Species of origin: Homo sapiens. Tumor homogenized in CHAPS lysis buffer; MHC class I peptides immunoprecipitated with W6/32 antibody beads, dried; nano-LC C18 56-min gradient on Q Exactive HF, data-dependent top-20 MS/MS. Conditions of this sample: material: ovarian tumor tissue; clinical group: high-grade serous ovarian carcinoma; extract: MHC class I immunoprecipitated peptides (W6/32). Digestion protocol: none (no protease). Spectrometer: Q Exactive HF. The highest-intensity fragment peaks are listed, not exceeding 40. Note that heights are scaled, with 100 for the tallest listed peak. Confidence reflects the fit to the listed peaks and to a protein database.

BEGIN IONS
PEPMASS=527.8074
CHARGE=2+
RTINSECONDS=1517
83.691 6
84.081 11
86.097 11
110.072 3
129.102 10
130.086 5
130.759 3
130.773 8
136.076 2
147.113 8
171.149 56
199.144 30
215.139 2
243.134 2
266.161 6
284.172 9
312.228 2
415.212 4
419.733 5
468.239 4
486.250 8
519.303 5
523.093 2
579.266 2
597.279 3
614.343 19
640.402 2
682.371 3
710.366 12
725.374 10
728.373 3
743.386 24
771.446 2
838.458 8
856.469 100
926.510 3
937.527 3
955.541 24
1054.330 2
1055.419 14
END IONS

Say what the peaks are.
[(84.08, "K-NH3 immonium"), (86.10, "L/I immonium"), (110.07, "H immonium"), (129.10, "y1-H2O"), (130.09, "y1-NH3"), (147.11, "y1"), (171.15, "a2"), (199.14, "b2"), (215.14, "internal LE-CO"), (243.13, "internal LE"), (266.16, "y2-H2O"), (284.17, "y2"), (312.23, "b3"), (415.21, "y3"), (419.73, "y7-H2O++"), (468.24, "y4-H2O"), (486.25, "y4"), (614.34, "y5"), (640.40, "b6"), (725.37, "y6-H2O"), (743.39, "y6"), (771.45, "b7"), (838.46, "y7-H2O"), (856.47, "y7"), (937.53, "y8-H2O"), (955.54, "y8")]

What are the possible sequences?
VVLEKAMHK
How sure: firm, 99%
Runners-up: nothing close